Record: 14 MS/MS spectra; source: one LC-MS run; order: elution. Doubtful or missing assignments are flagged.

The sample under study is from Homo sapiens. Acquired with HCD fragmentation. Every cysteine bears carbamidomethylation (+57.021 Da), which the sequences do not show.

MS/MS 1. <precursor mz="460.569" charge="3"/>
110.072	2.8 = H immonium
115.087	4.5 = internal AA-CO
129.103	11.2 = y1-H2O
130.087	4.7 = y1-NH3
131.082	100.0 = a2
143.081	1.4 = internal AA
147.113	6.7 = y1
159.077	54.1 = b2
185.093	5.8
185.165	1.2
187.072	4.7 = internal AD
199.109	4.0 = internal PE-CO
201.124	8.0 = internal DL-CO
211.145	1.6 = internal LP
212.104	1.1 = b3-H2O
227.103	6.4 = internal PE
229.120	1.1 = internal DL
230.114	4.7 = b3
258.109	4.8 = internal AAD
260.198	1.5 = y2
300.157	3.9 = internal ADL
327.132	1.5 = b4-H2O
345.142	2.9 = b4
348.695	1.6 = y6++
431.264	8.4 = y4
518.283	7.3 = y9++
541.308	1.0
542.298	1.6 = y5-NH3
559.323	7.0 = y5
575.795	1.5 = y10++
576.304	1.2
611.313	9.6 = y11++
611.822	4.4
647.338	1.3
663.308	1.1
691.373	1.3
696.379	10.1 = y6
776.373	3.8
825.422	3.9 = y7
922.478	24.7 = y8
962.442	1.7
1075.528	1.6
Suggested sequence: SAADLPEHQGNLK (99%)
Bond coverage: 10 of 12

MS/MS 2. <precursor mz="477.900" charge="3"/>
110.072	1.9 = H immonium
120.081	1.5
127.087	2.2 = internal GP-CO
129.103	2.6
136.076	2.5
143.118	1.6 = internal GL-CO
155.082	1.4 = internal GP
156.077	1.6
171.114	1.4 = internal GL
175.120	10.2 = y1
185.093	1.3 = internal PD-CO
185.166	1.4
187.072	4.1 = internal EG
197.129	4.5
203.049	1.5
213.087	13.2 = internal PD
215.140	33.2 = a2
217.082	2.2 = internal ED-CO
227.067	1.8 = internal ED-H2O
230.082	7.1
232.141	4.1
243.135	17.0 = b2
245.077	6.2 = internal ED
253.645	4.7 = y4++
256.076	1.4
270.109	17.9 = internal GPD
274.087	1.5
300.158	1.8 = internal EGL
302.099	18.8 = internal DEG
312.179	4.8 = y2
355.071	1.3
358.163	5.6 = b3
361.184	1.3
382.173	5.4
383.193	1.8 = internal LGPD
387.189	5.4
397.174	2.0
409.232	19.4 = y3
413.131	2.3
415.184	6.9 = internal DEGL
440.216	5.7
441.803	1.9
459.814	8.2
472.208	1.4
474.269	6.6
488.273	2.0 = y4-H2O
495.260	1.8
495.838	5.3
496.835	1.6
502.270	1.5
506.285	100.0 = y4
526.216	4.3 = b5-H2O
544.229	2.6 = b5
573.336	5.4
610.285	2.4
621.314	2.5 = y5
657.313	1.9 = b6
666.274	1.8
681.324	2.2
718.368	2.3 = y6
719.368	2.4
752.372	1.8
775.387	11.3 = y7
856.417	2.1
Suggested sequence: LEDEGLGPDPPHR (99%)
Bond coverage: 10 of 12

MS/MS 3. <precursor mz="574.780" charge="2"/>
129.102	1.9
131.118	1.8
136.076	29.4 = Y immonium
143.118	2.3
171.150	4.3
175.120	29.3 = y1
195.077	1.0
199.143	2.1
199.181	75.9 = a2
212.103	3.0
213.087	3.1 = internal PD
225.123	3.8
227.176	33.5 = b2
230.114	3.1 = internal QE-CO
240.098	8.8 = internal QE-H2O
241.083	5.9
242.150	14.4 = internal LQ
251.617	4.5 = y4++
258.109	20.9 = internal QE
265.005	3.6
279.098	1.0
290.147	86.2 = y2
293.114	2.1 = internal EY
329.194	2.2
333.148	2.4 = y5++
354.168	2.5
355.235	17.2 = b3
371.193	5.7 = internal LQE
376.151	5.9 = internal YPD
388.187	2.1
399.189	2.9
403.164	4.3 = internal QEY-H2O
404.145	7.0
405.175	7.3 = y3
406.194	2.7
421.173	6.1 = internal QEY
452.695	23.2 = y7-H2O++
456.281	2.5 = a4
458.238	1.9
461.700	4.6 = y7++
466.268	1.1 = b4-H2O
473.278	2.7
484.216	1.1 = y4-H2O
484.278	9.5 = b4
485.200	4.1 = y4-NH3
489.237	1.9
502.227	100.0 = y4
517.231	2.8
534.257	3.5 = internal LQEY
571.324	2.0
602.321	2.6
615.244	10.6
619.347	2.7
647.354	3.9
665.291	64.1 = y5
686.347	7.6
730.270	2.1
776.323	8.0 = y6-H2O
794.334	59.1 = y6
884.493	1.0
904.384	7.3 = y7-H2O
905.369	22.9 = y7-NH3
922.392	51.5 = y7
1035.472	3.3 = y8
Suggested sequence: LLQEYPDDR (90%)
Bond coverage: 8 of 8

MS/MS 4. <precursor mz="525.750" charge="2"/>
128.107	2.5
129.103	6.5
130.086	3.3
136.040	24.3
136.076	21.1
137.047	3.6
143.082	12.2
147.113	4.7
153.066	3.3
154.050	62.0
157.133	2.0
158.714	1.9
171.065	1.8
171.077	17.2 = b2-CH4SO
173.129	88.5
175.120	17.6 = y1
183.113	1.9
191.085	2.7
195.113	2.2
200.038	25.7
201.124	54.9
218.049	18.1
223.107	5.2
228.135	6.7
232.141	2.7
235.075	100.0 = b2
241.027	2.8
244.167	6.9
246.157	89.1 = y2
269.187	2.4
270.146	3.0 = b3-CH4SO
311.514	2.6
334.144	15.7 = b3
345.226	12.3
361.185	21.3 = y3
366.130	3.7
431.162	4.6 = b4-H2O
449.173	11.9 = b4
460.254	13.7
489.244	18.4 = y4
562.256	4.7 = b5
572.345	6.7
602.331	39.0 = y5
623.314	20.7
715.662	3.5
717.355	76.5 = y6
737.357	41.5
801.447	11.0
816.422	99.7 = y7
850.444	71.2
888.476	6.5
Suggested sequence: SM(ox)VDLQDAR (99%)
Bond coverage: 7 of 8

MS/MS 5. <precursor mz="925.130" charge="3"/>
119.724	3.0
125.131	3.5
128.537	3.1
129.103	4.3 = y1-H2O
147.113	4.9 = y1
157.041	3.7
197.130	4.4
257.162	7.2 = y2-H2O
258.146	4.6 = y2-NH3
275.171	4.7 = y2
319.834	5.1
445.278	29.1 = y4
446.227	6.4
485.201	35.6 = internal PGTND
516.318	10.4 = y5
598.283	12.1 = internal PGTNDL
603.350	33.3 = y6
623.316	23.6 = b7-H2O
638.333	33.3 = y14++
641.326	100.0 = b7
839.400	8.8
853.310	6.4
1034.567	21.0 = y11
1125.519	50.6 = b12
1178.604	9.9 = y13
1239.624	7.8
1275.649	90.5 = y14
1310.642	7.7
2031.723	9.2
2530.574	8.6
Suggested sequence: TPGSGQLPGTNDLASTPGSGSSSISAGLQK via the M+1 peak (90%)
Bond coverage: 10 of 29

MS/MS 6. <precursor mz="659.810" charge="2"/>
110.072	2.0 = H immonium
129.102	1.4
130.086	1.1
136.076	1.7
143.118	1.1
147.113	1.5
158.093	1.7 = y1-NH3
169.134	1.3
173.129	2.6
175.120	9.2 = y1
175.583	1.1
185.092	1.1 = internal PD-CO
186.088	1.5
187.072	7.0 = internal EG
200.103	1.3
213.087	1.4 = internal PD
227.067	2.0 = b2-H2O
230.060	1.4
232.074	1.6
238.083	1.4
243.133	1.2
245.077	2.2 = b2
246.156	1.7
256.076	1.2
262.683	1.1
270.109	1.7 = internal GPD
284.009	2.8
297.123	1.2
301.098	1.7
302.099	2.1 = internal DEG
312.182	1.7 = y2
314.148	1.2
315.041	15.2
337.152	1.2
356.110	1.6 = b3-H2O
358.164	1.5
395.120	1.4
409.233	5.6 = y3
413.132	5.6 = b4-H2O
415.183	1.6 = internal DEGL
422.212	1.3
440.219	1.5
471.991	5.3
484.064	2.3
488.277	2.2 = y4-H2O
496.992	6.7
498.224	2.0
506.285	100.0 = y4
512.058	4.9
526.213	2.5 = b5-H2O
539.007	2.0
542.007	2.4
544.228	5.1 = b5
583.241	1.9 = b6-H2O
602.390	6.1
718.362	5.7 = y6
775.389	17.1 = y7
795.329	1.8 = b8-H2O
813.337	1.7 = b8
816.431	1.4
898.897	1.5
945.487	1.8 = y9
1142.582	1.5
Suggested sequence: EDEGLGPDPPHR (90%)
Bond coverage: 8 of 11

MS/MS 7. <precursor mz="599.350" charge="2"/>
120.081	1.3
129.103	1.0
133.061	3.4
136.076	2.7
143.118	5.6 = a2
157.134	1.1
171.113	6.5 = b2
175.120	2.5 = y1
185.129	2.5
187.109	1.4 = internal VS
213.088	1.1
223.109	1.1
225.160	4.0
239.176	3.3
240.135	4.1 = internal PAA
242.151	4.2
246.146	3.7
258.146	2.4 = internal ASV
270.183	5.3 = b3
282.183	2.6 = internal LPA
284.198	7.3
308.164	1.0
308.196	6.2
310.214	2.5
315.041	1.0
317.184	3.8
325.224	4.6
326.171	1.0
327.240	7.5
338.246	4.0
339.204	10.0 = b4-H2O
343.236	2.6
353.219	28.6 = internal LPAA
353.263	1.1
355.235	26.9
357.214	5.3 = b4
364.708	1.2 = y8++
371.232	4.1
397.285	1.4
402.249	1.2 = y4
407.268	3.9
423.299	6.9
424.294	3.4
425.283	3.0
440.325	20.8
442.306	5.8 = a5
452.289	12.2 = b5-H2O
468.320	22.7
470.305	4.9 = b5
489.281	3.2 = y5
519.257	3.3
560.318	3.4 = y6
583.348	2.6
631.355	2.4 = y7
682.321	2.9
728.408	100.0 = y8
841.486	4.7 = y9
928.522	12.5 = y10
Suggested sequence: GLVSLPAASVAGR (99%)
Bond coverage: 9 of 12

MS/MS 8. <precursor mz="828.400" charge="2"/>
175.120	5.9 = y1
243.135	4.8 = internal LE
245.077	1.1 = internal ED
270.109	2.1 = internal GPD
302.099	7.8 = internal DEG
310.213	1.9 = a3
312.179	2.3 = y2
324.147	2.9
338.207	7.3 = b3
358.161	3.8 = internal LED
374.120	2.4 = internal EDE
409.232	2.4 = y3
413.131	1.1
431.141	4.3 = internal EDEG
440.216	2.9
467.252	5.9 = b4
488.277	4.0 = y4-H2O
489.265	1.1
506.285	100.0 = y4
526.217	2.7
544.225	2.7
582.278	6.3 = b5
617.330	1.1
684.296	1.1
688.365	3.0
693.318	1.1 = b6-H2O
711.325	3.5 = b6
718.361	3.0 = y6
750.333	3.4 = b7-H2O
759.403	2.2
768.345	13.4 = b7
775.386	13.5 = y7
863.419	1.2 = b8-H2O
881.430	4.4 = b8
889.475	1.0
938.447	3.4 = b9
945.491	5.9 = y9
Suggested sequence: (pyro)-QLLEDEGLGPDPPHR (90%)
Bond coverage: 11 of 14

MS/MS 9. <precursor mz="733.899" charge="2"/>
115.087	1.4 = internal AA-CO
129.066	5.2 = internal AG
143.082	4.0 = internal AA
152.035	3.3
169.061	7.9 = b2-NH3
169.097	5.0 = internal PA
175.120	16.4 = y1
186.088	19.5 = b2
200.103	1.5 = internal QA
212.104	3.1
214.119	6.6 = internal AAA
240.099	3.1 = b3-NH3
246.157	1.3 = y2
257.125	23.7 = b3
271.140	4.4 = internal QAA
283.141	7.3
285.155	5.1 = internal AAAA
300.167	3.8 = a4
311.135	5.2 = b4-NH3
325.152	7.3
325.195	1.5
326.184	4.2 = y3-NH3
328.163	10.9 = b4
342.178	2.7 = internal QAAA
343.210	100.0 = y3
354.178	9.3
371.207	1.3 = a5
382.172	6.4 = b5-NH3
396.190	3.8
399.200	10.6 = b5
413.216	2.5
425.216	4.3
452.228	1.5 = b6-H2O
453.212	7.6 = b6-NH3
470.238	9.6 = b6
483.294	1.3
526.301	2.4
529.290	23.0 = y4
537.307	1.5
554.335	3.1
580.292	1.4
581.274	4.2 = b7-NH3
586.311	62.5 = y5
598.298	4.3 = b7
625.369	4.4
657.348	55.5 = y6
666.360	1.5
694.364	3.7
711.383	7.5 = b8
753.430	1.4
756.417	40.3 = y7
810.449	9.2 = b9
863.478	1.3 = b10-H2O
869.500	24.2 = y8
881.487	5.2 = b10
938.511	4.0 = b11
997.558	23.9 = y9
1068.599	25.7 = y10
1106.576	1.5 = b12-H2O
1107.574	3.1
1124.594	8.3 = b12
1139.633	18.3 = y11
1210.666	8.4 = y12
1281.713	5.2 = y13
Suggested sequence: GQAAAAQLVAGWPAR (99%)
Bond coverage: 13 of 14

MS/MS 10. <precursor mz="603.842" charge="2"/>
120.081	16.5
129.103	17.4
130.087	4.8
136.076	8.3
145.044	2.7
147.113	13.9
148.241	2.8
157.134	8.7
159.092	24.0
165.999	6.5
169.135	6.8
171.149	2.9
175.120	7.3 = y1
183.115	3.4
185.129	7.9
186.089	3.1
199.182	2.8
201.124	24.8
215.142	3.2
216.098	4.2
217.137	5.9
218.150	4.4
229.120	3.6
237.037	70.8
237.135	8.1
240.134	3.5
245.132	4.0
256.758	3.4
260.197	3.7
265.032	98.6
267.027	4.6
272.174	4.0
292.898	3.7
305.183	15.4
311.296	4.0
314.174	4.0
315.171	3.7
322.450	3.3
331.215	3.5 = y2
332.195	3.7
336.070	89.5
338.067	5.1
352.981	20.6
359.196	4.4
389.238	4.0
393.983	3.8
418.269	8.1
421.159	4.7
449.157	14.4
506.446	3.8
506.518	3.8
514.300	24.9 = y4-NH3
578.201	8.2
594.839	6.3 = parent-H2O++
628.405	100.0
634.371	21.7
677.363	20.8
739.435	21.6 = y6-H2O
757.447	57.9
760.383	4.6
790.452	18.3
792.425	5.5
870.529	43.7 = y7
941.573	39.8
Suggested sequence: HQALEPLSRR (45%)

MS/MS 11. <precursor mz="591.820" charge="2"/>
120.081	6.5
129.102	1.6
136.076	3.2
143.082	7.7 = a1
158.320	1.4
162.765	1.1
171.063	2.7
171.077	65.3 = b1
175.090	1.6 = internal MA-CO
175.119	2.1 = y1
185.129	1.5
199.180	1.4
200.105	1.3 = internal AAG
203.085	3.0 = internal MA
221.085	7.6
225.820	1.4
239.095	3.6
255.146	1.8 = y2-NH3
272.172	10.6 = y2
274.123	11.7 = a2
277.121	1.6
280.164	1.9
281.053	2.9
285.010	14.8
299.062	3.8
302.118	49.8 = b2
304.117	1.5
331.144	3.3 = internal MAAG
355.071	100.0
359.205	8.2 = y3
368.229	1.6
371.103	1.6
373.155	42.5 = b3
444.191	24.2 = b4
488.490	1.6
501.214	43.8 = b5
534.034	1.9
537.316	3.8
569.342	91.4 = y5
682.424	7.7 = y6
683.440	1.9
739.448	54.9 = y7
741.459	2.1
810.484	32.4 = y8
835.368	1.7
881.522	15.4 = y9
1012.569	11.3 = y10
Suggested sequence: (ac)-QMAAGLPLSPR (99%)
Bond coverage: 9 of 10

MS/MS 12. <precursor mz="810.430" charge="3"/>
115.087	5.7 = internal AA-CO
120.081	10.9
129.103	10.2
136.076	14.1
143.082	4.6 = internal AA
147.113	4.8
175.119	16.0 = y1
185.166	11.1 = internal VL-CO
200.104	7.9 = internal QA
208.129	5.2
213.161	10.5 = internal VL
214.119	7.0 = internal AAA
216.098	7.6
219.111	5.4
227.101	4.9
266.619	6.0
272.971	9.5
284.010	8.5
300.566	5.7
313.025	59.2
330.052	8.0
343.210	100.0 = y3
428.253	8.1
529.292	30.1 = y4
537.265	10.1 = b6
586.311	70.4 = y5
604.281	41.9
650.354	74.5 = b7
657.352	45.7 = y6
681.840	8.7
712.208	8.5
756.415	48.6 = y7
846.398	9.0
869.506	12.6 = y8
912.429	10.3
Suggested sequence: PAGPDVLPTDGQAAAAQLVAGWPAR (90%)
Bond coverage: 9 of 24

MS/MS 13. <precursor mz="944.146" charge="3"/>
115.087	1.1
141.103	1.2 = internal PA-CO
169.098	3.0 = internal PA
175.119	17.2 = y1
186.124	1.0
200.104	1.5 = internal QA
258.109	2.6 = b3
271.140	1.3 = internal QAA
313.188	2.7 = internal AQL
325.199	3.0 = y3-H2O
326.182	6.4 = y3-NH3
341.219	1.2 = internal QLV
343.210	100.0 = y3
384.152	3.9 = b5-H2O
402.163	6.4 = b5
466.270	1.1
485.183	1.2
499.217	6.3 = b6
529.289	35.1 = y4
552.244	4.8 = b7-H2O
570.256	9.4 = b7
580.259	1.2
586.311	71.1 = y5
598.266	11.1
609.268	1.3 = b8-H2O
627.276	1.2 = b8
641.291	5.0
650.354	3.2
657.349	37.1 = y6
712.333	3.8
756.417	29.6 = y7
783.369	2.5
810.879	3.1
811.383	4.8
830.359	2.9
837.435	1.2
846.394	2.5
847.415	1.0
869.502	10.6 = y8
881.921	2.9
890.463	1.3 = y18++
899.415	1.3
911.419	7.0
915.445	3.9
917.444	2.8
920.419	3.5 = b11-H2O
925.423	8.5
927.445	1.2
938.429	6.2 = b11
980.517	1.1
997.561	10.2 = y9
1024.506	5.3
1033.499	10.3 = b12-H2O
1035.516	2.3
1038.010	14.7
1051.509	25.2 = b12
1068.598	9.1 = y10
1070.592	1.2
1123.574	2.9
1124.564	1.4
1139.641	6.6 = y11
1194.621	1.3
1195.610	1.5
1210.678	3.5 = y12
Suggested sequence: GEAGSPAGPDVLPTDGQAAAAQLVAGWPAR (99%)
Bond coverage: 18 of 29

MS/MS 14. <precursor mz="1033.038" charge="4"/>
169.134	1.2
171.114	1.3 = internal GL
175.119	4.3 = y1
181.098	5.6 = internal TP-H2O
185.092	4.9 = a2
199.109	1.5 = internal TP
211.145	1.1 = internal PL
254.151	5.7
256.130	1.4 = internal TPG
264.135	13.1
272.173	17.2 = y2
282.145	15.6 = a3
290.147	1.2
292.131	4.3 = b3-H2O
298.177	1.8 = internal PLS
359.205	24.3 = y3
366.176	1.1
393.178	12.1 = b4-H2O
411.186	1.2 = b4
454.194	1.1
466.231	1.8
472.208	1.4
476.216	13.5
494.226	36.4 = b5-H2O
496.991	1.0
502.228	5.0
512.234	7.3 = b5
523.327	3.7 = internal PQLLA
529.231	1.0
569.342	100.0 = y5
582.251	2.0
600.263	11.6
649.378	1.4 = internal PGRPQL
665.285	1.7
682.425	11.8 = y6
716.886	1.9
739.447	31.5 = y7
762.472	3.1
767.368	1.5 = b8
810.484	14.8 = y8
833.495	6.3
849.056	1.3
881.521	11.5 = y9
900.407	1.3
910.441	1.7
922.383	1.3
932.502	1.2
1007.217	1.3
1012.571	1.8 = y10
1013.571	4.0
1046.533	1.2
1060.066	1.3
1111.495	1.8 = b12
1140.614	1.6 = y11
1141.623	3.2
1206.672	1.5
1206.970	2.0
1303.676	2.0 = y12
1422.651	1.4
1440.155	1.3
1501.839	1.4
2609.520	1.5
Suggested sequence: (pyro)-QTPTTPGTSEGAPGRPQLLAPLSFQNPVYQMAAGLPLSPR (90%)
Bond coverage: 15 of 39